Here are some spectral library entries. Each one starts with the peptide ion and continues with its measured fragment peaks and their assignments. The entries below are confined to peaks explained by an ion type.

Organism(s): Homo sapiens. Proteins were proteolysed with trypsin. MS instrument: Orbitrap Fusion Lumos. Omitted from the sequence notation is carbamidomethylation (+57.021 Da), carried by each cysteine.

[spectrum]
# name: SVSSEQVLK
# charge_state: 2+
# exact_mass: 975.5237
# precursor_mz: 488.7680
n|mass/charge|I|label
1|101.0707|2|imm(Q)
2|102.0547|4|imm(E)
3|129.1020|9|y1-H2O
4|130.0860|4|y1-NH3
5|147.1127|8|y1
6|159.1126|100|a2
7|187.1075|19|b2
8|228.1331|2|QV internal
9|242.1866|1|y2-H2O
10|258.1087|3|EQ internal
11|260.1972|5|y2
12|274.1390|2|b3
13|345.1401|2|SEQ internal
14|359.2656|5|y3
15|432.1725|9|SSEQ internal
16|444.2085|2|SEQV internal
17|616.3600|4|y5
18|703.3972|8|y6
19|772.4202|2|y7-H2O
20|790.4288|78|y7
Posterior probability: 99%

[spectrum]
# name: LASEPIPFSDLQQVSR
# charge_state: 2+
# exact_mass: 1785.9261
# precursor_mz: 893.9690
n|mass/charge|I|label
1|183.1495|12|PI-CO internal
2|185.1287|6|b2
3|211.1451|7|PI internal
4|272.1604|6|b3
5|314.1363|6|SEP internal
6|383.1963|8|b4-H2O
7|588.8066|15|y10++
8|730.4182|10|y6
9|932.4738|11|y8
10|1079.5543|6|y9
11|1176.6000|100|y10
12|1289.6885|4|y11
13|1386.7345|35|y12
Posterior probability: 99%

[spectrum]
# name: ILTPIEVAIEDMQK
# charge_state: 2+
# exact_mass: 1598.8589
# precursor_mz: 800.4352
n|mass/charge|I|label
1|147.1126|31|y1
2|171.1126|19|VA internal
3|183.1488|84|PI-CO internal
4|199.1799|86|a2
5|211.1449|43|PI internal
6|215.1389|28|LT internal
7|227.1751|100|b2
8|340.1865|61|PIE internal
9|439.2560|32|PIEV internal
10|636.8281|38|y11++
11|650.2818|36|y5
12|687.3564|28|y12++
13|763.3650|52|y6
14|834.3979|75|y7
15|933.4659|66|y8
16|1062.5137|91|y9
17|1272.6533|100|y11
18|1373.7063|36|y12
Posterior probability: 99%

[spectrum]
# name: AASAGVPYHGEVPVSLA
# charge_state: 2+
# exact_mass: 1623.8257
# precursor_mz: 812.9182
n|mass/charge|I|label
1|203.1387|14|y2
2|212.1017|19|b3-H2O
3|228.1335|29|AGV internal
4|230.1131|100|b3
5|266.1498|27|PVS-H2O internal
6|284.1601|20|PVS internal
7|358.1694|12|b5
8|486.2920|24|y5
9|584.2452|12|PYHGE internal
10|683.3146|61|PYHGEV internal
11|1040.4808|37|b11
12|1071.5398|54|y10
13|1139.5465|87|b12
14|1168.6041|20|y11
15|1335.6633|18|b14
16|1404.7100|23|b15-H2O
Posterior probability: 99%